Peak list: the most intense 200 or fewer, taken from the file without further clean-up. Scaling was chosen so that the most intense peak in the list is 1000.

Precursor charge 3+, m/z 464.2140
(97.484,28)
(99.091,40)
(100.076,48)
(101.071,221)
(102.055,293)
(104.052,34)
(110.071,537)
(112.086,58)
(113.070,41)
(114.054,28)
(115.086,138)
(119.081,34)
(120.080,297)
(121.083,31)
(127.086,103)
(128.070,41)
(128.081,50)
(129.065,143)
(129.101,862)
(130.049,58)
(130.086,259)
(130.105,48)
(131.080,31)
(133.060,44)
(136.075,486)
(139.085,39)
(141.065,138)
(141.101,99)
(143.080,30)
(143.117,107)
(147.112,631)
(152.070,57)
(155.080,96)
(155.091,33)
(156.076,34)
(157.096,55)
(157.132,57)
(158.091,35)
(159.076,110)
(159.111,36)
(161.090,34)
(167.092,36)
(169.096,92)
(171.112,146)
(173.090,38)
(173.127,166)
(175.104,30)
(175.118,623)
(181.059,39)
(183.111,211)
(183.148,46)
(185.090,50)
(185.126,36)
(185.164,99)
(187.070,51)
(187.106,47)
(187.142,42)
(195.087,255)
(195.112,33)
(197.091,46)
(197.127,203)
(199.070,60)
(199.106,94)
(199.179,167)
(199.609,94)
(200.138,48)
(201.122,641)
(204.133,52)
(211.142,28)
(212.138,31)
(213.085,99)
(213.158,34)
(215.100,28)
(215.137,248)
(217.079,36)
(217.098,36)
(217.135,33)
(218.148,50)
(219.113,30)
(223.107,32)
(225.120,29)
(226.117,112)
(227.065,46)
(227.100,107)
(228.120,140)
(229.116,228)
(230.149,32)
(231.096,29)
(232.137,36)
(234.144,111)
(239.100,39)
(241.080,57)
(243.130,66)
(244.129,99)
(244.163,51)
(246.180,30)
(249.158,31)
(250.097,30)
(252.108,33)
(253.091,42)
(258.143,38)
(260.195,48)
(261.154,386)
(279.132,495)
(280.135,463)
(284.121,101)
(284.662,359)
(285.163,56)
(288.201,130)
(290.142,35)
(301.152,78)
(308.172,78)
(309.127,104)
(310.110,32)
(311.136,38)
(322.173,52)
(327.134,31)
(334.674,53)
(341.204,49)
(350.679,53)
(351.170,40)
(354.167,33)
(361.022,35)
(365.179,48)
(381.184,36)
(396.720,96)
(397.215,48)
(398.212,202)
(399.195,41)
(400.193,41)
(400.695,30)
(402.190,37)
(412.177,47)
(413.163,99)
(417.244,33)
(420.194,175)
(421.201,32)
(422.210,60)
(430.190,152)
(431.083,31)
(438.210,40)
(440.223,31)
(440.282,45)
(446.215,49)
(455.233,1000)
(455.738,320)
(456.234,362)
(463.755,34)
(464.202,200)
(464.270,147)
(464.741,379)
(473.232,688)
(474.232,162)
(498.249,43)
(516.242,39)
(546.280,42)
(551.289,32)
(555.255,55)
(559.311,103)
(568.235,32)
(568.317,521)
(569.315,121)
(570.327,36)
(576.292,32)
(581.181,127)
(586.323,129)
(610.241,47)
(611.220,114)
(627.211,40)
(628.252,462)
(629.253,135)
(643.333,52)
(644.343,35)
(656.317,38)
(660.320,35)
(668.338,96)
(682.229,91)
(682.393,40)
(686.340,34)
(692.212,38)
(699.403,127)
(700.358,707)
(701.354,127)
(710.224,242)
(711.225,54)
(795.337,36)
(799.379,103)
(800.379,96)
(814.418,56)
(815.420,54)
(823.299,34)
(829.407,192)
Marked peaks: y1 +K = 147.112 | y2 +N = 261.154 | y2^2 = 131.080 | y3 +H = 398.212 | y3^2 = 199.609 | y4 +G = 455.233 | y4^2 = 228.120 | y5 +L = 568.317 | y5^2 = 284.662 | y6^2 +L = 341.204 | b3 +KGD = 301.152 | b4 +E = 430.190 | b5 +C(+47.98) = 581.181 | b6 +E = 710.224 | y1-H2O = 129.101 | y1-NH3 = 130.086 | y2-NH3 = 244.129 | y3-NH3 = 381.184 | y4-NH3 = 438.210 | y5-NH3 = 551.289 | y7-H2O^2 = 396.720 | y7-NH3^2 = 397.215 | b2-NH3 = 169.096 | b3-NH3 = 284.121 | b4-H2O = 412.177 | b4-NH3 = 413.163 | b6-H2O = 692.212 | a6 = 682.229 | int. LGH = 308.172 | int. GHN = 309.127 | int. LGHN = 422.210 | imm(E) = 102.055 | imm(H) = 110.071 | y1-H2O+i = 130.105 | y5^2+i = 285.163 | y4+i = 456.234 | y5+i = 569.315 | b6+i = 711.225
Rank 1: KGDEC(+47.98)ELLGHNK, fairly confident, 90%
Modified residues: trioxidation on C5
Intensity explained: 34%
Cleavages seen: 9 of 11
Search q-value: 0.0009
From protein: Elongation factor Tu, mitochondrial (Tufm, Q8BFR5)
Location: 286-297
Taxon: Mus musculus
Measured neutral mass: 1389.620 Da
Residues the ladder does not order: K1-D3

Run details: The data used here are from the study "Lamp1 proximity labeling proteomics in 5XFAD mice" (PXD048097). Sampled organism(s): Mus musculus. Conditions of this sample: treatment: proximity labeling with Lamp1 bait. Digestion enzyme: trypsin. Run on Q Exactive, fragmented with HCD.